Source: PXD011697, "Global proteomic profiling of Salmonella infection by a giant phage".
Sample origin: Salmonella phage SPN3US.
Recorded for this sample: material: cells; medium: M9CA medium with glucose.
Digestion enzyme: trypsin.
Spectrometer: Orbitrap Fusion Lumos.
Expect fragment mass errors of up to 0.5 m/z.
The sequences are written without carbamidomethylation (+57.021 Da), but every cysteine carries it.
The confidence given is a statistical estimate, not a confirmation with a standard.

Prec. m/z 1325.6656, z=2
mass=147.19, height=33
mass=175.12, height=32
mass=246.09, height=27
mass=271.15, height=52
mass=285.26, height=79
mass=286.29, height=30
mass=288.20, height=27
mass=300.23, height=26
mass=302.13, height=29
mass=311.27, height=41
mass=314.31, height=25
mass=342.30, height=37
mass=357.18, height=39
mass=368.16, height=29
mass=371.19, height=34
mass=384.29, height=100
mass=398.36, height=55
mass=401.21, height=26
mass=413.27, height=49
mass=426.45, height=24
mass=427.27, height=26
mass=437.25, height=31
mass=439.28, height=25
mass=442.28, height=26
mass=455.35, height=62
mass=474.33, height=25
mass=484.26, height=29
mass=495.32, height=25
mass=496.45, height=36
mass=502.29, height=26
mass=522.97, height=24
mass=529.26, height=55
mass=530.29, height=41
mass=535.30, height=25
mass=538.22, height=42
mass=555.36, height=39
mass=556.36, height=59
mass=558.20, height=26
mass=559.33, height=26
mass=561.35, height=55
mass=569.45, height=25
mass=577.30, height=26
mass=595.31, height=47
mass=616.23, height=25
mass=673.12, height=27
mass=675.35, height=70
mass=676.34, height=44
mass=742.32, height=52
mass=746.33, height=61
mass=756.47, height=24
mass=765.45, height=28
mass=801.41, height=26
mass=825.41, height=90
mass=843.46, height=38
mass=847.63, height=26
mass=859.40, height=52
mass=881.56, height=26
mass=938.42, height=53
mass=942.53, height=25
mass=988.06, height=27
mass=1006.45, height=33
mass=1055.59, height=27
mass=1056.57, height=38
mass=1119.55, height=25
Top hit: (ac)-LDIATGETIEFAEVLM(ox)IANGEEVK, 90%
Mods: acetylation on the N-terminus and oxidation on M16
Elemental formula: C116H188N26O42S
Mass error: +2.7 ppm
Share of listed intensity explained: 40%
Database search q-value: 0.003
Precursor neutral mass: 2649.317 Da
Ion assignments: {"147.19": "y1", "246.09": "y2", "271.15": "b2", "384.29": "b3", "427.27": "a4", "437.25": "b4-H2O", "455.35": "b4", "556.36": "b5", "561.35": "y5", "595.31": "b6-H2O", "675.35": "y6", "742.32": "b7", "746.33": "y7", "825.41": "b8-H2O", "843.46": "b8", "859.40": "y8", "938.42": "b9-H2O", "1006.45": "y9", "1119.55": "y10"}